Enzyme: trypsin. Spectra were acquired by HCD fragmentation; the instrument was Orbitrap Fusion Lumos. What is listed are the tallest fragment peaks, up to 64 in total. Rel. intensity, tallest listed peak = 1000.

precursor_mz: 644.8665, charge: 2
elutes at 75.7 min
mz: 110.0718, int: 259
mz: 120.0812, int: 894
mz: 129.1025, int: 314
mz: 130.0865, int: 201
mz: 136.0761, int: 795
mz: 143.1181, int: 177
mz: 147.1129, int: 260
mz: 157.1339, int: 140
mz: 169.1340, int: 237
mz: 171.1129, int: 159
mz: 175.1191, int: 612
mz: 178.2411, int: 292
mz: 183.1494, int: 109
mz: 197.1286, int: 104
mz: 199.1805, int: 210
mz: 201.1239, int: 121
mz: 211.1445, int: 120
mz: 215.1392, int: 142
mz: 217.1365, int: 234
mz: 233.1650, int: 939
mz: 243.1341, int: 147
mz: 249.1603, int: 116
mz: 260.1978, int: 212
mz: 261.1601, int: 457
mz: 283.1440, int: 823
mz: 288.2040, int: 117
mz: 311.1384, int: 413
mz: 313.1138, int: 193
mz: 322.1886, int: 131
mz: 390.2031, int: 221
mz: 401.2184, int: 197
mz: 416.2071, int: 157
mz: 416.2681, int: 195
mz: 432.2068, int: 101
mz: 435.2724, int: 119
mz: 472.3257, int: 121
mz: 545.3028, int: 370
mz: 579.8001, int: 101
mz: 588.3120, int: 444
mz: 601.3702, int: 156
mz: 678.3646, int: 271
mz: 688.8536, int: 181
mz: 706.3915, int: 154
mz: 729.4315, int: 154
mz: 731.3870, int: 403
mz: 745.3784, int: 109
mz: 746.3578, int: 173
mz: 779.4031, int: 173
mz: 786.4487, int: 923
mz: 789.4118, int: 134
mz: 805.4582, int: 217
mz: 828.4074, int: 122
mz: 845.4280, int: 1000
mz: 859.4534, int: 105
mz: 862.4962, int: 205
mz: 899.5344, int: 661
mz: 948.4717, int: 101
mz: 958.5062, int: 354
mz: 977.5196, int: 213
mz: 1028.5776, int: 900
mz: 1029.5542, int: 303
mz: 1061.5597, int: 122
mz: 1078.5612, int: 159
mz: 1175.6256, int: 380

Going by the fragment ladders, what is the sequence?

For the precursor at m/z 644.8665 in charge state 2+, the neutral mass is 1287.718 Da.

y ions in order from the C-terminus, measured from water plus a proton (19.018):
y1 175.1191: +156.1013 = R
y? 472.3257: +297.2066 = a stretch of undetermined residues
y? 601.3702: +129.0445 = E
y? 729.4315: +128.0613 = Q
y? 786.4487: +57.0172 = G
y? 899.5344: +113.0857 = L/I
y? 1028.5776: +129.0432 = E
Between the last y ion and the whole peptide (MH+): 260.15 = maybe F + L/I; order not shown

Take a proton (1.007) as the start and read the b series from the N-terminus:
b2 261.1601: +260.1528 = maybe F + L/I; order not shown
b3 390.2031: +129.0430 = E

Combined: <260.1528>ELGQE<297.2066>R. These steps give only the mass of each gap. I and L are not distinguished.

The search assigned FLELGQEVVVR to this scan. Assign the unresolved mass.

The gap of 260.1528 is FL, calculated 260.152.
The gap of 297.2066 is VVV, calculated 297.205.
Its calculated mass is 1287.719 Da, and the precursor gives 1287.718.

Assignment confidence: 99%
Peak labels:
ion	m/z
imm F	120.0812
y1+	175.1191
a2+	233.1650
b2+	261.1601
b3+	390.2031
y4+	472.3257
y5+	601.3702
y6+	729.4315
y7+	786.4487
y8+	899.5344
y9+	1028.5776